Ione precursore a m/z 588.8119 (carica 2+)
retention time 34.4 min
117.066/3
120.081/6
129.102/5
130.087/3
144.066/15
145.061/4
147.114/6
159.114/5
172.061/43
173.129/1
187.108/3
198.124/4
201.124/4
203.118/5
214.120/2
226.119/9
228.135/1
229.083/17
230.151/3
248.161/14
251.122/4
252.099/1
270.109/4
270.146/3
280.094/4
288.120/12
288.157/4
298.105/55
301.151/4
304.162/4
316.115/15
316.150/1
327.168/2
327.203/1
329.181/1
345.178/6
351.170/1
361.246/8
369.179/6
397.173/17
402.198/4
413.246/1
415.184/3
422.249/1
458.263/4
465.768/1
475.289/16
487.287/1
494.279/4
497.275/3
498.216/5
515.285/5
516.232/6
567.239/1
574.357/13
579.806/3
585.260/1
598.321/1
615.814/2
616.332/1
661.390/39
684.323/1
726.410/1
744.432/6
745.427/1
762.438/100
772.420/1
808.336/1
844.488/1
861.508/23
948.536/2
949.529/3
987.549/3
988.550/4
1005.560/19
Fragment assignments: y1 +K 147.11, y2 +T 248.16, y3 +L 361.25, y4 +N 475.29, y5 +V 574.36, y6 +S 661.39, y7 +T 762.44, y8 +V 861.51, y9 +S 948.54, y10 +G 1005.56, b1 +[Acetyl]-E 172.06, b2 +G 229.08, b3 +S 316.12, b4 +V 415.18, b5 +T 516.23, y1-18 129.10, y1-17 130.09, y2-18 230.15, y4-17 458.26, y7-18 744.43, y8-17 844.49, y8-18(2+) 422.25, y9-18(2+) 465.77, y10-18 987.55, y10-18(2+) 494.28, b3-18 298.11, b4-18 397.17, b6-18 585.26, b7-18 684.32, a1 144.07, a3 288.12, precursor-18(2+) 579.81, GS-28 internal 117.07, GS internal 145.06, SV-28 internal 159.11, VT-28 internal 173.13, SV internal 187.11, VT internal 201.12, VN internal 214.12, NL internal 228.14, SVT-18 internal 270.15, SVT internal 288.16, SVN internal 301.15, VNL internal 327.20, NLT internal 329.18, GSVT internal 345.18, TSVN internal 402.20, y10-18 isotope 988.55
What it could be:
#1 [Acetyl]-EGSVTSVNLTK - 0.99
Modifications: acetylation on the N-terminus
Chemical formula: C49H85N13O20
Calculated mass: 1175.6034 Da
Explained intensity: 87%
From protein: Aminoacylase-1 (ACY1, Q03154)
Residues: 245-255
Protein's organism: Homo sapiens
Order not shown by the fragments: none

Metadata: This sample is of Homo sapiens origin. The digesting enzyme was trypsin. Fragmentation = HCD.